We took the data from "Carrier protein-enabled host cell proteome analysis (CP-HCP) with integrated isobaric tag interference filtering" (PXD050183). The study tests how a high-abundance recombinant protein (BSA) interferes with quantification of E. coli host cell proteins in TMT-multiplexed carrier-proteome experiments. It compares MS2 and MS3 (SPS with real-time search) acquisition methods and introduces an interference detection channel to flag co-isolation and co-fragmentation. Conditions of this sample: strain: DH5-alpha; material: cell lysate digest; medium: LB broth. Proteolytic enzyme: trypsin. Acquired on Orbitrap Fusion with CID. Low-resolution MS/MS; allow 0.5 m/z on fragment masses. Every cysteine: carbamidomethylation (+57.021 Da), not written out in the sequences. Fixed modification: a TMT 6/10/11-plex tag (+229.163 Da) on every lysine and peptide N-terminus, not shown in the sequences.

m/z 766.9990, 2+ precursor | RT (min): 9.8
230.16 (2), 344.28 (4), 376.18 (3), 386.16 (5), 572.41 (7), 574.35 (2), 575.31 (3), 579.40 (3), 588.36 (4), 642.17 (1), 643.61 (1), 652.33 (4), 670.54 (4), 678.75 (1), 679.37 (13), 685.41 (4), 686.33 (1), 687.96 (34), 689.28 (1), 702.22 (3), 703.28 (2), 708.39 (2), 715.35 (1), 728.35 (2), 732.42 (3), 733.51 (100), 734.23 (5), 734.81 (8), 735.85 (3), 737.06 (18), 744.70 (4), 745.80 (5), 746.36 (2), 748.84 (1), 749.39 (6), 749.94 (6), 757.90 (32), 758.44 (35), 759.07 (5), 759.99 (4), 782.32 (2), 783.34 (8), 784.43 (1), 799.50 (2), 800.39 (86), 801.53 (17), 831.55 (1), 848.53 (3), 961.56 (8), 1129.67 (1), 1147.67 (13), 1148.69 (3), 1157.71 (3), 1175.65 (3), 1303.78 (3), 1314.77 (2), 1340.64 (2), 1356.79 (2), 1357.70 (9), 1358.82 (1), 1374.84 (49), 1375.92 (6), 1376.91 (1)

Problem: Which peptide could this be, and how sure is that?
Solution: RGEIDKK
Posterior probability: 0.98

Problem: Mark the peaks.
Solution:
376.18 y1
733.51 y2
848.53 y3
961.56 y4
1147.67 y6
386.16 b1
572.41 b3
685.41 b4
800.39 b5
1157.71 b6
782.32 b5-H2O
783.34 b5-NH3
757.90 parent-H2O++
686.33 b4 iso1
784.43 b5-NH3 iso1
801.53 b5 iso1
1148.69 y6 iso1